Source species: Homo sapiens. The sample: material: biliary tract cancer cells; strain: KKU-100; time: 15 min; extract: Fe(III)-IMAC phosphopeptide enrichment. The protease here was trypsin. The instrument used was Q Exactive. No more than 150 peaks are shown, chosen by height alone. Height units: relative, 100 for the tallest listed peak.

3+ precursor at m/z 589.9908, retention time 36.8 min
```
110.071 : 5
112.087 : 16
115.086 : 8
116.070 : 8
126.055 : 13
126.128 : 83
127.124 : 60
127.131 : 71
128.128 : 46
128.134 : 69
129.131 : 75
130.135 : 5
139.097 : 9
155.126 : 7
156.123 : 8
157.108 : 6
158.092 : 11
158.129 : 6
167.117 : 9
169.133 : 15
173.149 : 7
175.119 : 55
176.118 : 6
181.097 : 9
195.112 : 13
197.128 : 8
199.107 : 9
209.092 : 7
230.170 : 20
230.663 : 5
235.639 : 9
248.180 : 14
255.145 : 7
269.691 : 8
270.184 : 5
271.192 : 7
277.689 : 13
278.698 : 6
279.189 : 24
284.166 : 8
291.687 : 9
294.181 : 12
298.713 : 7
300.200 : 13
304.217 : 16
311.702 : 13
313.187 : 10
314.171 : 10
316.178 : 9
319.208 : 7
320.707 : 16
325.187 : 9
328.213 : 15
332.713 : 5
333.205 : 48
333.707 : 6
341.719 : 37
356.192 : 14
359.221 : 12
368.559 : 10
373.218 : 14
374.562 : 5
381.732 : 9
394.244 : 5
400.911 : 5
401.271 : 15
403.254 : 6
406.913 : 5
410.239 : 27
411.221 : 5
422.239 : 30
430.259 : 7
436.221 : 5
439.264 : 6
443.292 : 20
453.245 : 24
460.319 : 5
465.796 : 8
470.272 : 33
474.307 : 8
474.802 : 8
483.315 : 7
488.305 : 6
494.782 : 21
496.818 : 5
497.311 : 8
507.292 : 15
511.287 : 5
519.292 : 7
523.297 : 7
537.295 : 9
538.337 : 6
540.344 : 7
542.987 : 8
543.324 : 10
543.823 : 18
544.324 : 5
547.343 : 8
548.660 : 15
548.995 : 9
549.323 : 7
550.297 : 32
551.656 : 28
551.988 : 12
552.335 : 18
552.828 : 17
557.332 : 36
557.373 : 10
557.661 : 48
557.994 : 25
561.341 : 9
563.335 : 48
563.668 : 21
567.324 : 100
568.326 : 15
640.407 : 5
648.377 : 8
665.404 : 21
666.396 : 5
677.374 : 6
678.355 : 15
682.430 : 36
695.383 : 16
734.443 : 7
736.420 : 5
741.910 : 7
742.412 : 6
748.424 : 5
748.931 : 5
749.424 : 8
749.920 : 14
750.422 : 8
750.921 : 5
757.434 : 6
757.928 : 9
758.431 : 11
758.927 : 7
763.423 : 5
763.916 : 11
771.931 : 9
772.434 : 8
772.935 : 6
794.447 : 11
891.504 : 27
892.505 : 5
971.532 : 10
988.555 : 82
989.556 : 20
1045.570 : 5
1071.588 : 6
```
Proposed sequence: (+229.16)-GRRT(+79.97)PPVQPPPTR [99%]
Precursor mass error: -0.1 ppm
Backbone bonds with an ion: 10 of 12
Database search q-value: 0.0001
From protein: Centrosomal protein CCDC61 (CCDC61, Q9Y6R9)
Position in protein: 282-294
Order taken from the database: G1-R2, P11-T12
Assigned peaks: 112.087 [imm R-NH3] | 126.128 [reporter ion] | 127.124 [reporter ion] | 127.131 [reporter ion] | 128.128 [reporter ion] | 128.134 [reporter ion] | 129.131 [reporter ion] | 130.135 [reporter ion] | 157.108 [y1-H2O] | 158.092 [y1-NH3] | 167.117 [int PP-CO] | 169.133 [int PV-CO] | 175.119 [y1] | 181.097 [int PT-H2O] | 195.112 [int PP] | 197.128 [int PV] | 199.107 [int PT] | 230.170 [tag ion] | 235.639 [y4++] | 284.166 [y5++] | 291.687 [b3-NH3++] | 294.181 [int PPV] | 300.200 [b3++] | 325.187 [int PVQ] | 341.719 [b4-H3PO4++] | 356.192 [y3-NH3] | 373.218 [y3] | 422.239 [int PPVQ] | 443.292 [b2] | 453.245 [y4-NH3] | 470.272 [y4] | 488.305 [b7-H3PO4++] | 494.782 [y9++] | 519.292 [int PPVQP] | 537.295 [b7++] | 550.297 [y5-NH3] | 552.335 [b8-H3PO4++] | 557.332 [precursor-H3PO4+++] | 557.661 [precursor-H3PO4+++ 13C] | 557.994 [precursor-H3PO4+++ 13C2] | 567.324 [y5] | 568.326 [y5 13C] | 677.374 [y6-H2O] | 678.355 [y6-NH3] | 682.430 [b4-H3PO4] | 695.383 [y6] | 794.447 [y7] | 891.504 [y8] | 892.505 [y8 13C] | 971.532 [y9-NH3] | 988.555 [y9] | 989.556 [y9 13C] | 1071.588 [y10-H3PO4]